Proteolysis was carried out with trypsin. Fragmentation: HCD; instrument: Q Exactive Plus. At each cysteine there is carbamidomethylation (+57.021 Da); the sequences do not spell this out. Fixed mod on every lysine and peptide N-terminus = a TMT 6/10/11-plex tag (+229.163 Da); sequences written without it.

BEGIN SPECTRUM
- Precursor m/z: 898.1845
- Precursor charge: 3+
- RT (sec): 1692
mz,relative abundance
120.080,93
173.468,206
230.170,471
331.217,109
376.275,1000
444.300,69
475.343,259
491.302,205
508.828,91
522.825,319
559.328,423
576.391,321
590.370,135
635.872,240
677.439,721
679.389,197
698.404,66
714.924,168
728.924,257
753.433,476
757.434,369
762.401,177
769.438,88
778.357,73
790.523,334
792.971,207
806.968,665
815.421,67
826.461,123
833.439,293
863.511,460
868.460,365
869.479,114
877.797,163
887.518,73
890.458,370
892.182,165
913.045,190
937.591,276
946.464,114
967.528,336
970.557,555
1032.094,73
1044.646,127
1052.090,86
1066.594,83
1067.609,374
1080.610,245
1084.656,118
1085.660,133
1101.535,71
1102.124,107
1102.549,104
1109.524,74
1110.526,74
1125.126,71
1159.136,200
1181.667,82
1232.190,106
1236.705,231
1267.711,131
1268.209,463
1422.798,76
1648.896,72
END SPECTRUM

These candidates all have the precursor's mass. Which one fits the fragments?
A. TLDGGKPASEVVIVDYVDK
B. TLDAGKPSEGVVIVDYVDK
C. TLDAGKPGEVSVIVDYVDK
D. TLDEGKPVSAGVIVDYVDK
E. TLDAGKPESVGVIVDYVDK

Choose E, TLDAGKPESVGVIVDYVDK. How many b and y ions match? 20 for A, 25 for B, 24 for C, 22 for D and 29 for E.

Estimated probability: 99%
Fragment matches:
y1	376.275
y2	491.302
y3	590.370
y4	753.433
y5	868.460
y6	967.528
y7	1080.610
y9	1236.705
y11	1422.798
y13	1648.896
y15 2+	1032.094
y16 2+	1067.609
y17 2+	1125.126
y18 2+	1181.667
b1	331.217
b2	444.300
b3	559.328
b6	1044.646
b6 2+	522.825
b8 2+	635.872
b9 2+	679.389
b10 2+	728.924
b11 2+	757.434
b12 2+	806.968
b13 2+	863.511
b14 2+	913.045
b15 2+	970.557
b16 2+	1052.090
b18 2+	1159.136
parent-H2O 3+	892.182
whole tag	230.170